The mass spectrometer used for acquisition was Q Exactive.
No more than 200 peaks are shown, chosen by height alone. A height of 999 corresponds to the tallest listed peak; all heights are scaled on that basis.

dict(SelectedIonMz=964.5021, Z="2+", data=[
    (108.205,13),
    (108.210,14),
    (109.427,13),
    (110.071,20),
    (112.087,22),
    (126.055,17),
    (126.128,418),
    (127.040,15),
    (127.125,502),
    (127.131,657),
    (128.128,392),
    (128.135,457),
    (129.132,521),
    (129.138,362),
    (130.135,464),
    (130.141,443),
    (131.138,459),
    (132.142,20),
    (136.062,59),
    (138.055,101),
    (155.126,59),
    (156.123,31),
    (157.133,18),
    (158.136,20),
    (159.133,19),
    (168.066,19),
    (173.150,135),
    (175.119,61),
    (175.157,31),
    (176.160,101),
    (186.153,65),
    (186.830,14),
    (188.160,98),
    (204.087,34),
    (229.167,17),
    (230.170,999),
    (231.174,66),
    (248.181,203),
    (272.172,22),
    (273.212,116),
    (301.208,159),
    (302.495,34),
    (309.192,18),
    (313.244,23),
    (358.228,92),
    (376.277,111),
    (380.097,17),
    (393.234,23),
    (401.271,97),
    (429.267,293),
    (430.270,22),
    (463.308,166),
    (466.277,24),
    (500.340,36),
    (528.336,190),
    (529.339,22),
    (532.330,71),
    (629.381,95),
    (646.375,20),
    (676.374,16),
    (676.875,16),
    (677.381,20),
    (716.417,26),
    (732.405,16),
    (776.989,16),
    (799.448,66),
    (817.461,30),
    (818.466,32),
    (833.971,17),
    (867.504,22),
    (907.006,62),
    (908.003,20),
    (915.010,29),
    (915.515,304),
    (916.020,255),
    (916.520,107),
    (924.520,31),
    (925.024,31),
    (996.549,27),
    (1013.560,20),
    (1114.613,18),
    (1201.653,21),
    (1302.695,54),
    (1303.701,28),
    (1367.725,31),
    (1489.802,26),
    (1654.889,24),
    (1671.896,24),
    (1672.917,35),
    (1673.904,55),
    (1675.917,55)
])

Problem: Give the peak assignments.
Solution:
230.170	tag ion
127.131	tag reporter
129.132	tag reporter
127.125	tag reporter
130.135	tag reporter
131.138	tag reporter
128.135	tag reporter
130.141	tag reporter
126.128	tag reporter
128.128	tag reporter
129.138	tag reporter
915.515	precursor-H3PO4++
429.267	b3
916.020	precursor-H3PO4++ iso1
528.336	b4
463.308	y2
301.208	b1
273.212	a1
376.277	y1
916.520	precursor-H3PO4++ iso2
401.271	a3
629.381	b5
358.228	b2
532.330	y3-H3PO4
231.174	tag ion iso1
799.448	b7-H2O
1302.695	y10-H3PO4
500.340	a4
818.466	b7 iso1
1367.725	b12-H3PO4
817.461	b7
1303.701	y10-H3PO4 iso1
716.417	b6
430.270	b3 iso1
112.087	R-NH3 immonium
529.339	b4 iso1
1201.653	y9-H3PO4
646.375	y4-H3PO4
132.142	tag reporter iso1
1114.613	y8-H3PO4

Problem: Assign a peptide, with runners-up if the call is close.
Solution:
  (tmt)-AGAVTSTPNRNS(ph)SK(tmt), 0.98

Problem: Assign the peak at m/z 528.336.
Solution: m/z 528.336 is due to b4, that is, the first 4 residues (AGAV), charge 1+.

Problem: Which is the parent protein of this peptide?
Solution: Protein phosphatase 1H (PPM1H, Q9ULR3), residues 107 to 120.

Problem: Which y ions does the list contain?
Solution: y1 and y2.

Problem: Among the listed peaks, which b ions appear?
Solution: b1, b2, b3, b4, b5, b6 and b7.